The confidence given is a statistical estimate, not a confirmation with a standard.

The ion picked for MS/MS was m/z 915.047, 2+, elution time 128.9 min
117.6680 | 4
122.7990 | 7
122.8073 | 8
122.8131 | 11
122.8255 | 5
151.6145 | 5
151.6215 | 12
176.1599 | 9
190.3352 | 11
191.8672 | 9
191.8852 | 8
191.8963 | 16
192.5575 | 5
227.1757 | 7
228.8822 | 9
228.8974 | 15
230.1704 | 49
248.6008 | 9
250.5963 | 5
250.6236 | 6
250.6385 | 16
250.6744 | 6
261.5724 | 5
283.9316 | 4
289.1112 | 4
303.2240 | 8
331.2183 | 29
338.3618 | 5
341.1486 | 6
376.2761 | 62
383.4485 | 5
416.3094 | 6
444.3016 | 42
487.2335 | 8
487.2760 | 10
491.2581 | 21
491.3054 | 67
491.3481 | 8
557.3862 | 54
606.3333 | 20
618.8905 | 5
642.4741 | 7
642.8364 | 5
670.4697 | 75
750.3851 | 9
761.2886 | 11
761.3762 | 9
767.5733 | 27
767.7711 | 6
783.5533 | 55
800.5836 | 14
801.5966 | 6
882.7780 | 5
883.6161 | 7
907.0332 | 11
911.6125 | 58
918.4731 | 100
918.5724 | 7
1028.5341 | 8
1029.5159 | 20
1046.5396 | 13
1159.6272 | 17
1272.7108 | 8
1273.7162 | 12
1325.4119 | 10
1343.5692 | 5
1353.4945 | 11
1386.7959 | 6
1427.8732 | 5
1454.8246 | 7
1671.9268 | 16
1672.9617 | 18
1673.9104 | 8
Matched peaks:
ion	m/z
y7+	918.4731
b4+	670.4697
y2+	491.3054
y1+	376.2761
b6+	911.6125
b5+	783.5533
b3+	557.3862
whole tag	230.1704
b2+	444.3016
b1+	331.2183
y8-NH3+	1029.5159
y3+	606.3333
y9+	1159.6272
y8+	1046.5396
y10+ iso1	1273.7162
y5+	750.3851
y10+	1272.7108
y8-H2O+	1028.5341
a1+	303.2240
a6+	883.6161
a4+	642.4741
int. LL	227.1757
a2+	416.3094
ID: (tmt)-TLLLLQPAGSN(deam)DK(tmt)
Confidence: 0.99
Chemical formula: C76[13C]8H143N17[15N]2O25; Theoretical neutral mass: 1828.0712 Da; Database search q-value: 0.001

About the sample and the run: Species of origin: Lacticaseibacillus rhamnosus. Digestion enzyme: trypsin. The fragments were produced by HCD.